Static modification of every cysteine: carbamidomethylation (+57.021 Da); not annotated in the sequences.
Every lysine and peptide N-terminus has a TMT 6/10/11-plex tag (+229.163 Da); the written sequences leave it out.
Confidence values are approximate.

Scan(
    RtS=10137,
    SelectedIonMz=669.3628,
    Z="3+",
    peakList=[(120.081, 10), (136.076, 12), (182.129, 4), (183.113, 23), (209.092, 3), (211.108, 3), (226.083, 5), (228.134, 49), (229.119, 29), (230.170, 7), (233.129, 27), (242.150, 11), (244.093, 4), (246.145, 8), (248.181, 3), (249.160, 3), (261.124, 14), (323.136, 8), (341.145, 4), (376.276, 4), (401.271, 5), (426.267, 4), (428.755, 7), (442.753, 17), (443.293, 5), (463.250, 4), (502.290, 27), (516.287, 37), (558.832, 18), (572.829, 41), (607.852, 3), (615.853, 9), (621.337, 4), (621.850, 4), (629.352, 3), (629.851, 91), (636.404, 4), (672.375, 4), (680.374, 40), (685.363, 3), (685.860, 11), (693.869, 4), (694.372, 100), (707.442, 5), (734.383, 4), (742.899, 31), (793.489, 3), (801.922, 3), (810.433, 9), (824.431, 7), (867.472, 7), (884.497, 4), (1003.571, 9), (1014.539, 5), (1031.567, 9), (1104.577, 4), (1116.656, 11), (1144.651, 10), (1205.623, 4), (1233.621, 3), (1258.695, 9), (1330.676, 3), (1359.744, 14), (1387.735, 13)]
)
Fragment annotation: 246.145 y2 +QV, 443.293 b2 +GR, 884.497 b6, 442.753 b6 2+, 1031.567 b7 +F, 516.287 b7 2+, 1144.651 b8 +L, 572.829 b8 2+, 1258.695 b9 +N, 629.851 b9 2+, 1387.735 b10 +E, 694.372 b10 2+, 742.899 b11 2+ +P, 824.431 b12 2+ +Y, 228.134 y2-H2O, 229.119 y2-NH3, 1104.577 y9-H2O, 426.267 b2-NH3, 636.404 b4-NH3, 707.442 b5-NH3, 867.472 b6-NH3, 1014.539 b7-NH3, 621.337 b9-NH3 2+, 685.363 b10-H2O 2+, 685.860 b10-NH3 2+, 734.383 b11-NH3 2+, 1003.571 a7, 1116.656 a8, 1359.744 a10, 226.083 int. NE-H2O, 233.129 int. PY-CO, 242.150 int. LQ, 244.093 int. NE, 261.124 int. PY, 323.136 int. NEP-H2O, 341.145 int. NEP, 120.081 imm. F, 136.076 imm. Y, 230.170 intact tag
Top candidate: GRPLACFLNEPYLQV 0.99
PTMs: only the fixed ones
Formula: C89[13C]4H145N22[15N]O24S
Theoretical neutral mass: 2005.0658 Da
Error: +0.4 ppm
Matched intensity: 77%
Peptide ends: one end was not made by the enzyme

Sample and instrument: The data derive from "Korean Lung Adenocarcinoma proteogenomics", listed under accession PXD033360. Source species: Homo sapiens. Conditions of this sample: material: lung tissue; clinical group: never-smoker lung adenocarcinoma without EGFR or ALK alteration; extract: tryptic peptides, high-pH reversed-phase fraction, global proteome; fraction: 11. Proteolysis was carried out with trypsin. Instrument and fragmentation method: Q Exactive, HCD.